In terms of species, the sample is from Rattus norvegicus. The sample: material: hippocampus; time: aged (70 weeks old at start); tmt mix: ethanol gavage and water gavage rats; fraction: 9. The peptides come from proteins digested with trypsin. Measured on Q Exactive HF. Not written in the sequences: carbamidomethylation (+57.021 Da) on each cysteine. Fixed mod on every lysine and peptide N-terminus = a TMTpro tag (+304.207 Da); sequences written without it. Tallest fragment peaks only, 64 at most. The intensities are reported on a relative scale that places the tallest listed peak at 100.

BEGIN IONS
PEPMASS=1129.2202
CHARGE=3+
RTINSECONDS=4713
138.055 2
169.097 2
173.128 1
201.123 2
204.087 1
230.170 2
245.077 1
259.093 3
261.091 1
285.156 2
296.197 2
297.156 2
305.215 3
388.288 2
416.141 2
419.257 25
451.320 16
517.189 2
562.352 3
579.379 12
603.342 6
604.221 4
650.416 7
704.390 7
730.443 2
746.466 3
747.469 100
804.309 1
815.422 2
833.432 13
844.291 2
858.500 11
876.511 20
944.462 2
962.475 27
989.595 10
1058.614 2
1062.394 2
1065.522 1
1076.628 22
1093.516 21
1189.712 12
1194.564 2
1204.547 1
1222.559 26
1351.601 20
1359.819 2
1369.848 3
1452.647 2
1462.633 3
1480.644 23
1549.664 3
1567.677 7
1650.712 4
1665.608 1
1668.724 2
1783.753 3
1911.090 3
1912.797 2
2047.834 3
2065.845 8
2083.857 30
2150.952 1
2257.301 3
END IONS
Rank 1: NPSTEEMEEESTDENGLLSLEPAQK
Probability: 99%
Alternatives: n/a
Mods: only the fixed ones; Molecular formula: C129[13C]14H231N31[15N]4O56S; Mass error: +0.4 ppm; Intensity explained: 93%; Backbone bonds with an ion: 23 of 24; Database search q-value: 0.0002
What each peak is: 169.10 = PA internal, 173.13 = LS-CO internal, 201.12 = LS internal, 245.08 = DE internal, 259.09 = EE internal, 261.09 = EM internal, 285.16 = NGL internal, 297.16 = PAQ internal, 305.22 = cleaved tag, 416.14 = DENG internal, 419.26 = b1+, 451.32 = y1+, 562.35 = y2-NH3+, 579.38 = y2+, 603.34 = b3+, 650.42 = y3+, 704.39 = b4+, 730.44 = y4-NH3+, 747.47 = y4+, 815.42 = b5-H2O+, 833.43 = b5+, 858.50 = y5-H2O+, 876.51 = y5+, 944.46 = b6-H2O+, 962.48 = b6+, 989.60 = y6+, 1058.61 = y7-H2O+, 1065.52 = a7+, 1076.63 = y7+, 1093.52 = b7+, 1189.71 = y8+, 1194.56 = a8+, 1204.55 = b8-H2O+, 1222.56 = b8+, 1351.60 = b9+, 1359.82 = y10+, 1452.65 = a10+, 1462.63 = b10-H2O+, 1480.64 = b10+, 1549.66 = b11-H2O+, 1567.68 = b11+, 1650.71 = b12-H2O+, 1668.72 = b12+, 1783.75 = b13+, 1912.80 = b14+, 2065.85 = b16-H2O+, 2083.86 = b16+